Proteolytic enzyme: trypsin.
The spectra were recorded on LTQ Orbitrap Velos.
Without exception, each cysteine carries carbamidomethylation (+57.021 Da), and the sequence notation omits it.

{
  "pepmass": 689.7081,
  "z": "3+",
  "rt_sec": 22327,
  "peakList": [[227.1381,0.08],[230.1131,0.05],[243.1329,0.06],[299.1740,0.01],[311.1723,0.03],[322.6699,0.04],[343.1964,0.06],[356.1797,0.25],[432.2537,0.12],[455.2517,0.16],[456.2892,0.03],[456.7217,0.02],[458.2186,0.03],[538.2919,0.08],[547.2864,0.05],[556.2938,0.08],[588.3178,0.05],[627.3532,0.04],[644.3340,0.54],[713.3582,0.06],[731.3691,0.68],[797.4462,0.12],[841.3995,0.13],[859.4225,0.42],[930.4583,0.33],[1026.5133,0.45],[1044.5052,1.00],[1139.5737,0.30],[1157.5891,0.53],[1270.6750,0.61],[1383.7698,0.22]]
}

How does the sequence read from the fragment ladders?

The precursor at m/z 689.7081 with charge 3+ has a neutral mass of 2066.102 Da.

From a start of water plus a proton (19.018), the y ions read from the C-terminal end:
y ion 432.2537: +413.2359 = an unassigned stretch
y ion 547.2864: +115.0327 = D
y ion 644.3340: +97.0476 = P
y ion 731.3691: +87.0351 = S
y ion 859.4225: +128.0534 = Q
y ion 930.4583: +71.0358 = A
y ion 1044.5052: +114.0469 = N
y ion 1157.5891: +113.0839 = L/I
y ion 1270.6750: +113.0859 = L/I
y ion 1383.7698: +113.0948 = L/I
Subtracting the last y ion from MH+: 683.34 = an unassigned stretch

b ladder from the N-terminus, baseline proton = 1.007:
b ion 227.1381: +226.1308 = an unassigned stretch
b ion 356.1797: +129.0416 = E
b ion 455.2517: +99.0720 = V
b ion 556.2938: +101.0421 = T
b ion 797.4462: +241.1524 = a mass that would fit L/I + Q

Between the cleavages of b 556.2938 and y 1383.7698, by the precursor mass: 128.05 = Q

These singly charged ions give only part of the sequence: [226.1308]EVTQLLLNAQSPD[413.2359]. L = Leu or Ile.

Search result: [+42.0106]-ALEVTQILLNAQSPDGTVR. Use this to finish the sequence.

Gap 226.1308 -> [+42.0106]-AL (226.132)
Gap 413.2359 -> GTVR (413.239)
Calculated mass 2066.101 Da; observed 2066.102 Da.

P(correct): 99%
Fragment assignments:
- y4, 432.2537
- y5, 547.2864
- y6, 644.3340
- y6^2, 322.6699
- y7, 731.3691
- y8, 859.4225
- y9, 930.4583
- y10, 1044.5052
- y11, 1157.5891
- y12, 1270.6750
- y13, 1383.7698
- b2, 227.1381
- b3, 356.1797
- b4, 455.2517
- b5, 556.2938
- b7, 797.4462
- y7-H2O, 713.3582
- y8-H2O, 841.3995
- y9-H2O^2, 456.7217
- y10-H2O, 1026.5133
- y11-H2O, 1139.5737
- b5-H2O, 538.2919
- internal-TQ, 230.1131
- internal-LE, 243.1329
- internal-TQI, 343.1964